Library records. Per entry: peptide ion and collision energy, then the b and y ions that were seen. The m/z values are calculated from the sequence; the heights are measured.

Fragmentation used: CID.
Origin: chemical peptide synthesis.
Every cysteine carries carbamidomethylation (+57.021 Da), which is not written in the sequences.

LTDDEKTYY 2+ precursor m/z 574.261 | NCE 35
182.081 28 y1
215.139 24 b2
330.166 5 b3
345.145 13 y2
352.169 1 y5^2
402.193 1 b7^2
409.682 1 y6^2
445.193 11 b4
446.192 5 y3
467.195 2 y7^2
483.724 11 b8^2
517.719 6 y8^2
574.235 1 b5
574.287 1 y4
702.330 5 b6
703.330 18 y5
803.378 16 b7
818.357 15 y6
933.384 100 y7
966.441 92 b8
1034.431 15 y8

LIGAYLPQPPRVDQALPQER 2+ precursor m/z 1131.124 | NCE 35
355.234 3 b4
432.220 1 y3
518.297 5 b5
529.273 11 y4
603.853 1 b11^2
606.328 1 y10^2
631.381 2 b6
642.357 3 y5
653.388 1 b12^2
654.855 1 y11^2
703.381 8 y12^2
713.394 4 y6
728.434 1 b7
767.410 1 y13^2
774.930 1 b14^2
815.937 12 y14^2
841.453 82 y7
856.493 3 b8
872.479 8 y15^2
915.517 1 b17^2
953.545 1 b9
956.480 4 y8
989.529 2 y17^2
1050.598 1 b10
1055.548 3 y9
1074.582 2 y19^2
1206.699 3 b11
1211.649 1 y10
1305.768 1 b12
1308.702 1 y11
1405.755 5 y12
1420.795 100 b13
1533.813 1 y13
1548.853 3 b14
1619.890 3 b15
1630.866 2 y14
1732.974 15 b16
1830.027 1 b17
1958.086 1 b18

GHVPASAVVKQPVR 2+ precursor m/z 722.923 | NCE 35
274.187 1 y2
294.156 34 b3
310.661 1 b7^2
360.195 1 b8^2
371.240 6 y3
391.209 1 b4
413.269 1 y7^2
462.246 1 b5
492.303 1 y9^2
499.299 9 y4
549.278 1 b6
576.348 28 y11^2
586.333 1 b12^2
620.315 5 b7
625.883 26 y12^2
627.394 10 y5
694.412 1 y13^2
719.383 1 b8
726.462 1 y6
818.452 5 b9
825.531 4 y7
896.568 4 y8
946.547 6 b10
983.600 3 y9
1054.637 2 y10
1074.605 3 b11
1151.690 100 y11
1171.658 1 b12
1250.758 3 y12
1270.727 2 b13

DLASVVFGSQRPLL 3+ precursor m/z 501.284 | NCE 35
229.118 8 b2
245.186 1 y2
300.155 1 b3
342.239 2 y3
357.219 1 y6^2
385.730 1 y7^2
387.187 1 b4
459.264 1 y8^2
486.256 2 b5
558.332 1 y10^2
580.807 15 b11^2
585.324 1 b6
626.398 1 y5
629.333 4 b12^2
637.367 100 y12^2
685.875 10 b13^2
693.909 1 y13^2
713.430 1 y6
732.393 2 b7
770.452 1 y7
789.414 1 b8
876.446 1 b9
917.520 1 y8
1004.505 1 b10
1160.606 1 b11

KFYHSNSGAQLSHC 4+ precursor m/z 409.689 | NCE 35
138.589 1 b2^2
158.557 1 y2^2
179.048 5 y1
202.073 2 y3^2
220.121 1 b3^2
276.171 1 b2
288.650 1 b4^2
288.805 1 b7^3
316.107 7 y2
332.166 8 b5^2
358.163 1 y6^2
386.674 2 y7^2
389.188 1 b6^2
399.840 1 y11^3
403.139 1 y3
430.190 1 y8^2
486.569 5 b13^3
503.218 2 y13^3
516.224 97 y4
530.727 1 y10^2
560.762 100 b10^2
599.257 1 y11^2
617.304 3 b11^2
644.282 2 y5
660.820 1 b12^2
663.325 1 b5
715.319 1 y6
729.350 1 b13^2
754.323 1 y13^2
772.341 1 y7
777.368 1 b6
859.373 1 y8
864.400 1 b7
921.421 1 b8
973.416 1 y9
992.458 1 b9
1120.517 1 b10

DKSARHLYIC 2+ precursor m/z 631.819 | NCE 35
179.048 3 y1
244.129 1 b2
292.133 13 y2
331.161 1 b3
348.183 1 b6^2
353.173 1 y5^2
402.198 1 b4
404.725 2 b7^2
431.224 1 y6^2
455.196 7 y3
466.742 1 y7^2
486.257 31 b8^2
510.258 5 y8^2
542.799 100 b9^2
558.299 5 b5
568.280 3 y4
574.306 36 y9^2
695.358 5 b6
705.339 4 y5
808.442 23 b7
861.440 3 y6
932.477 4 y7
971.506 27 b8
1019.509 13 y8
1084.590 11 b9

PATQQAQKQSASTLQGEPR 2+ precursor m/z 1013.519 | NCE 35
398.203 5 b4
401.214 1 y3
458.236 21 y4
491.259 6 b9^2
523.267 2 y10^2
526.262 11 b5
570.294 3 b11^2
586.294 20 y5
587.297 4 y11^2
597.299 15 b6
651.344 1 y12^2
664.334 1 b13^2
699.378 14 y6
720.876 2 b14^2
725.358 16 b7
750.892 1 y14^2
784.905 1 b15^2
800.426 24 y7
814.921 3 y15^2
853.453 34 b8
878.950 5 y16^2
887.458 51 y8
926.463 1 b18^2
929.474 42 y17^2
958.495 35 y9
964.993 25 y18^2
981.511 27 b9
1045.527 96 y10
1068.543 12 b10
1139.580 25 b11
1173.586 100 y11
1226.612 8 b12
1301.681 62 y12
1327.660 9 b13
1429.739 38 y13
1440.744 15 b14
1500.776 38 y14
1568.803 18 b15
1625.824 3 b16
1628.835 9 y15
1754.867 33 b17
1756.894 3 y16

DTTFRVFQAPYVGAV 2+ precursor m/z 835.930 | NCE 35
246.145 1 y3
318.130 1 b3
345.213 4 y4
434.222 1 b7^2
465.198 1 b4
498.251 1 b8^2
508.277 1 y5
533.769 1 b9^2
582.296 3 b10^2
605.329 58 y6
621.299 4 b5
663.828 10 b11^2
676.366 34 y7
677.369 11 y12^2
713.362 65 b12^2
720.367 9 b6
727.893 6 y13^2
741.872 35 b13^2
777.391 100 b14^2
804.425 10 y8
867.436 14 b7
951.493 7 y9
995.495 44 b8
1050.562 3 y10
1066.532 86 b9
1163.584 1 b10
1206.663 1 y11
1326.648 10 b11
1353.731 1 y12
1425.716 9 b12
1454.779 1 y13
1482.738 1 b13
1553.775 1 b14
1555.827 1 y14

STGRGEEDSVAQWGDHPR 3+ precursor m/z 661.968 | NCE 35
189.087 1 b2
205.119 3 y3^2
230.119 1 b5^2
246.108 1 b3
262.632 3 y4^2
272.172 38 y2
291.143 3 y5^2
359.162 6 b7^2
384.183 20 y6^2
402.210 4 b4
409.231 47 y3
416.675 4 b8^2
448.212 12 y7^2
459.231 4 b5
460.191 13 b9^2
483.731 28 y8^2
509.725 10 b10^2
524.258 15 y4
533.265 11 y9^2
545.244 14 b11^2
576.781 24 y10^2
581.279 100 y5
588.274 13 b6
609.273 20 b12^2
634.294 19 y11^2
702.313 16 b13^2
717.316 14 b7
763.337 2 y13^2
767.358 98 y6
788.337 8 b15^2
791.848 5 y14^2
832.343 27 b8
856.867 62 b16^2
895.417 51 y7
898.409 11 y16^2
905.393 5 b17^2
919.375 29 b9
966.454 40 y8
1018.444 39 b10
1065.522 2 y9
1089.481 30 b11
1152.554 2 y10
1217.539 31 b12
1403.619 2 b13
1460.640 1 b14
1575.667 3 b15

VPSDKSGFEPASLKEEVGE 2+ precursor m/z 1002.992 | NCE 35
284.160 1 b3
304.150 1 y3
399.187 8 b4
433.193 1 y4
474.227 1 b9^2
481.245 1 y9^2
522.753 1 b10^2
527.282 11 b5
558.272 1 b11^2
562.235 2 y5
594.293 1 y11^2
614.314 6 b6
658.330 3 b13^2
671.336 4 b7
690.330 23 y6
696.338 1 y13^2
722.378 5 b14^2
739.854 3 y14^2
786.899 16 b15^2
803.415 37 y7
803.902 37 y15^2
818.404 20 b8
851.420 86 b16^2
861.415 10 y16^2
890.447 17 y8
900.954 100 b17^2
904.931 33 y17^2
929.465 65 b18^2
947.447 100 b9
953.457 59 y18^2
961.484 10 y9
1044.500 3 b10
1058.536 90 y10
1115.537 18 b11
1187.579 18 y11
1202.569 10 b12
1315.653 29 b13
1334.647 6 y12
1391.669 17 y13
1443.748 12 b14
1478.701 21 y14
1572.790 3 b15
1606.796 8 y15
1701.833 2 b16
1721.823 2 y16
1808.855 6 y17
1905.908 1 y18

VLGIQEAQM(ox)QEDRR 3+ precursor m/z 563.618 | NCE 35
166.114 1 y2^2
175.119 1 y1
213.160 6 b2
223.627 1 y3^2
270.181 2 b3
288.148 1 y4^2
331.220 1 y2
383.265 2 b4
425.695 1 y6^2
446.247 1 y3
489.725 1 y7^2
511.324 1 b5
525.243 2 y8^2
589.765 4 y9^2
640.366 1 b6
653.794 16 y10^2
710.336 2 y11^2
711.404 1 b7
738.847 100 y12^2
757.867 1 b13^2
795.389 7 y13^2
839.462 1 b8
986.498 1 b9
1049.479 1 y8
1114.556 1 b10
1243.599 1 b11
1358.626 1 b12

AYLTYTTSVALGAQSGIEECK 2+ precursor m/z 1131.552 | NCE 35
348.192 1 b3
436.186 4 y3
449.239 1 b4
565.229 14 y4
596.287 1 y11^2
612.303 3 b5
678.313 4 y5
681.340 1 y13^2
713.350 3 b6
735.334 17 y6
775.380 1 y15^2
814.398 3 b7
822.366 25 y7
901.430 2 b8
907.435 1 y17^2
950.425 20 y8
1000.499 7 b9
1014.501 3 y19^2
1021.462 26 y9
1071.536 11 b10
1078.483 100 y10
1184.620 8 b11
1191.567 30 y11
1241.641 4 b12
1262.604 52 y12
1312.678 7 b13
1361.673 11 y13
1440.737 5 b14
1448.705 13 y14
1527.769 7 b15
1549.753 7 y15
1584.790 1 b16
1650.800 6 y16
1697.875 7 b17
1813.864 1 y17
1826.917 7 b18
1914.911 1 y18
1955.960 3 b19

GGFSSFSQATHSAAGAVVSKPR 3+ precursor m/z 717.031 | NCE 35
244.153 3 y4^2
262.119 3 b3
272.172 5 y2
293.687 4 y5^2
343.221 6 y6^2
349.151 4 b4
378.740 2 y7^2
400.267 10 y3
407.251 9 y8^2
436.183 4 b5
442.769 7 y9^2
478.288 2 y10^2
487.299 31 y4
521.804 6 y11^2
554.246 1 b11^2
583.251 4 b6
586.367 50 y5
590.333 11 y12^2
633.281 8 b13^2
640.857 14 y13^2
670.283 4 b7
676.376 35 y14^2
685.436 30 y6
697.310 21 b15^2
732.829 24 b16^2
740.405 15 y15^2
756.473 6 y7
782.363 17 b17^2
783.921 100 y16^2
798.342 2 b8
813.494 21 y8
831.897 5 b18^2
857.455 77 y17^2
869.379 3 b9
875.413 4 b19^2
884.531 11 y9
900.971 75 y18^2
939.461 3 b20^2
944.487 59 y19^2
955.568 2 y10
970.427 3 b10
1018.021 2 y20^2
1042.600 2 y11
1046.532 1 y21^2
1107.485 3 b11
1179.659 1 y12
1194.517 1 b12
1265.555 3 b13
1280.707 1 y13
1336.592 4 b14
1351.744 1 y14
1393.613 1 b15
1464.650 2 b16
1563.719 1 b17